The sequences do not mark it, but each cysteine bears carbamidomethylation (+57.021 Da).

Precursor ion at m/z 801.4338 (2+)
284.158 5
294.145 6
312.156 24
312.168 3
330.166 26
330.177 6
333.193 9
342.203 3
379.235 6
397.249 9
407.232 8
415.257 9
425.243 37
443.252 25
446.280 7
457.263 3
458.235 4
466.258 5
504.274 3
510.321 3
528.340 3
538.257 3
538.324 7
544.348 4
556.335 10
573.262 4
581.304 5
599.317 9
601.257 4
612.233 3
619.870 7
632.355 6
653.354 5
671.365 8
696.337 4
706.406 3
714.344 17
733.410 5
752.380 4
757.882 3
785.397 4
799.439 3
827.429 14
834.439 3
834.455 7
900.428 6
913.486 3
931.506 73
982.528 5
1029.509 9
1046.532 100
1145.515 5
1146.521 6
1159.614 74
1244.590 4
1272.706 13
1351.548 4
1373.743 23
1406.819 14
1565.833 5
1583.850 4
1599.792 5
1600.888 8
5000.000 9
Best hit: EVTIIDPTTWIWK [high]
Modified residues: none; Molecular formula: C77H116N16O21; Matched intensity: 71%; Cleavages seen: 10 of 12; Precursor neutral mass: 1600.853 Da; Order not shown by the fragments: E1-V2, W12-K13
Fragment ions:
y2	333.193
y3	446.280
y4	632.355
y5	733.410
y6	834.455
y7	931.506
y7 2+	466.258
y8	1046.532
y9	1159.614
y10	1272.706
y11	1373.743
b3	330.166
b4	443.252
b5	556.335
b6	671.365
y7-H2O	913.486
y8-NH3	1029.509
b3-H2O	312.156
b4-H2O	425.243
b5-H2O	538.324
b6-H2O	653.354
a4	415.257
a5	528.340
int(IID)	342.203
int(PTTWI)	599.317
int(PTTWIW)	785.397

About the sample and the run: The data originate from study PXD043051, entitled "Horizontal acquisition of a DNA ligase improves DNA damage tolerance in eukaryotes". Organism: Adineta vaga. Sample details: material: whole animal soluble protein extract. Proteins were digested with trypsin. Data acquired on timsTOF Pro.